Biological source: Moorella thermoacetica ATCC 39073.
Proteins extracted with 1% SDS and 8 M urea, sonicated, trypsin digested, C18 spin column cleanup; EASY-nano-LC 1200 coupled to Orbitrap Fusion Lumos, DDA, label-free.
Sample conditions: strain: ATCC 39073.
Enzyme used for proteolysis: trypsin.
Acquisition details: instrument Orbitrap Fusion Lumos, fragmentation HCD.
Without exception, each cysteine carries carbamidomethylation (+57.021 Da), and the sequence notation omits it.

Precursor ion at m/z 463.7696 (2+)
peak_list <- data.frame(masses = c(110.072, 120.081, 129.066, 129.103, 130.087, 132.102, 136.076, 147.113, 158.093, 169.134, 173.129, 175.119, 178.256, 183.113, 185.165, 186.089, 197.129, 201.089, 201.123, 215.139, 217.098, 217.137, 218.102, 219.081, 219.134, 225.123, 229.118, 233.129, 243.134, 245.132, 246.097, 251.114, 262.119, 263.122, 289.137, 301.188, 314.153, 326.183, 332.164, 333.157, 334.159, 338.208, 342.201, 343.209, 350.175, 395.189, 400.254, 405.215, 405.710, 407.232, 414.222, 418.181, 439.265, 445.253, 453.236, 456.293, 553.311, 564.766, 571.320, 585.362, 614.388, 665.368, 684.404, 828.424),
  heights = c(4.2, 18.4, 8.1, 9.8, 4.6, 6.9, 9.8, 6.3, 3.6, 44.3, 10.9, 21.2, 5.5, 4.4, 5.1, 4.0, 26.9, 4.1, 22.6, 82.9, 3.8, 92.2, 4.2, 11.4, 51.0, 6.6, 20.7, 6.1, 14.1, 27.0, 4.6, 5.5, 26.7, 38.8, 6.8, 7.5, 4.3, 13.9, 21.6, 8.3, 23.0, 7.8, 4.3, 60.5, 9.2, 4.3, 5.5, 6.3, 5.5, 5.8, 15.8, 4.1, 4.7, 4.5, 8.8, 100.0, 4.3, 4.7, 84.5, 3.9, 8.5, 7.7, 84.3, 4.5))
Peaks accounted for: y1-NH3 = 158.093, y1 = 175.119, int. LD-CO = 201.123, a2 = 215.139, b2-H2O = 225.123, int. LD = 229.118, b2 = 243.134, y3-NH3 = 326.183, b3-H2O = 338.208, int. ILD = 342.201, y3 = 343.209, y4-NH3 = 439.265, b4-H2O = 453.236, y4 = 456.293, y5-H2O = 553.311, y5 = 571.320, y6 = 684.404
Top candidate: EILDLPAR - 99%
Modifications: none
Molecular formula: C41H71N11O13
Calculated mass: 925.5233 Da
Error: +1.5 ppm
Cleavages seen: 5 of 7
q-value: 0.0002
Neutral mass: 925.525 Da